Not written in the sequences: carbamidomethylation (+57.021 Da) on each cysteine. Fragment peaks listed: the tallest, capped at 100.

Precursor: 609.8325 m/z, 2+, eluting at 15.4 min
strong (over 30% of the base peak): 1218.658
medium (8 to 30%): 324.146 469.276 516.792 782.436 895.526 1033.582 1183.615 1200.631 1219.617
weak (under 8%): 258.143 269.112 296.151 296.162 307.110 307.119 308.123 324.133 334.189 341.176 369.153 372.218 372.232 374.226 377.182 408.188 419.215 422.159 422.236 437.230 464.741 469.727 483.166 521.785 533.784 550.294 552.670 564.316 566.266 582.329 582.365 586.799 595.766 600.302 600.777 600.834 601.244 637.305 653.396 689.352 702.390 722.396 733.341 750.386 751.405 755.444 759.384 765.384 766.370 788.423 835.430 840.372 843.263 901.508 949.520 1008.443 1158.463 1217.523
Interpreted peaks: 372.218 is y4; 469.276 is y5; 582.365 is y6; 653.396 is y7; 782.436 is y8; 895.526 is y9; 516.792 is y10 2+; 324.146 is b2; 437.230 is b3; 566.266 is b4; 637.305 is b5; 750.386 is b6; 258.143 is y3-NH3; 419.215 is b3-H2O; 296.151 is a2; 722.396 is a6; 600.834 is precursor-H2O 2+; 1218.658 is precursor
Sequence: WHLEAIPPGAK (0.99)
Elemental formula: C58H87N15O14
Calculated mass: 1217.6557 Da
Matched intensity: 59%
Backbone bonds with an ion: 7 of 10
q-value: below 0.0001
Protein's organism: Akkermansia muciniphila
Precursor neutral mass: 1217.650 Da
Order taken from the database: P8-K11

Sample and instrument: Taxon: Akkermansia muciniphila ATCC BAA-835. Cell pellets lysed in 8 M urea, reduced, FASP alkylation and trypsin digestion, C18 ZipTip desalting; nanoElute C18 (25 cm Aurora) separation on a timsTOF Pro in positive DDA-PASEF mode; spectral counting (NSAF) quantification. Sample conditions: strain: ATCC BAA-835; treatment: monoculture; medium: BHI base medium; material: cell pellet; time: 24 h. The digest was prepared with trypsin. MS/MS acquired on timsTOF Pro.